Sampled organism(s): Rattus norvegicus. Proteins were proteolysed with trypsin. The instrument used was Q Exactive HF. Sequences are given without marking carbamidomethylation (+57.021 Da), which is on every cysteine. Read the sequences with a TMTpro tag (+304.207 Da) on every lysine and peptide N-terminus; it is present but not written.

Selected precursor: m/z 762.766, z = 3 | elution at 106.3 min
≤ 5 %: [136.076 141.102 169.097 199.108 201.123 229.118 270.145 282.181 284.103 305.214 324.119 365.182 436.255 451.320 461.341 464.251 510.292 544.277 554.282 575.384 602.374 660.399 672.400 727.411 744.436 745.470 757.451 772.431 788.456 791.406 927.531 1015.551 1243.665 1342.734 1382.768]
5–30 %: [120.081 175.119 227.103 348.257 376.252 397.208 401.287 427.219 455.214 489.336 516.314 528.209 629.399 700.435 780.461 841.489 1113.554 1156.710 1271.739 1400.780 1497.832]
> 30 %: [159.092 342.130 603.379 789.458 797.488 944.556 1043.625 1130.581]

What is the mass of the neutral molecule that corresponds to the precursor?
The calculation (m/z − 1.00728) × 3 returns 2285.276 Da.

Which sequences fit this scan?
AINWPEDIVFPALDILR [almost certain]

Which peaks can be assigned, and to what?
789.46	b4
797.49	y7
603.38	b3
944.56	y8
342.13	internal-PED
1043.63	y9
159.09	immonium W
1130.58	b7
489.34	b2
376.25	b1
401.29	y3
1271.74	y11
1497.83	y13
1156.71	y10
700.44	y6
120.08	immonium F
227.10	internal-PE
175.12	y1
1113.55	b7-NH3
1400.78	y12
397.21	internal-PALD
455.21	internal-PEDI
348.26	a1
629.40	y5
528.21	internal-WPED
780.46	y7-NH3
516.31	y4
1243.67	b8
199.11	internal-PE-CO
1015.55	b6
575.38	a3
169.10	internal-PA
772.43	b4-NH3
927.53	y8-NH3
510.29	internal-PALDI
201.12	internal-DI-CO
141.10	internal-PA-CO
1382.77	y12-H2O
229.12	internal-DI
554.28	internal-PEDIV
282.18	internal-PAL
305.21	tag ion
324.12	internal-PED-H2O
461.34	a2
1342.73	b9

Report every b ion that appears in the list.
b1, b2, b3, b4, b6, b7, b8 and b9.

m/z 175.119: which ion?
The peak at m/z 175.119 is y1: the last residue (R), charge 1+.

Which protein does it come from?
Phospholipase A-2-activating protein (Plaa, P54319), residues 602 to 618.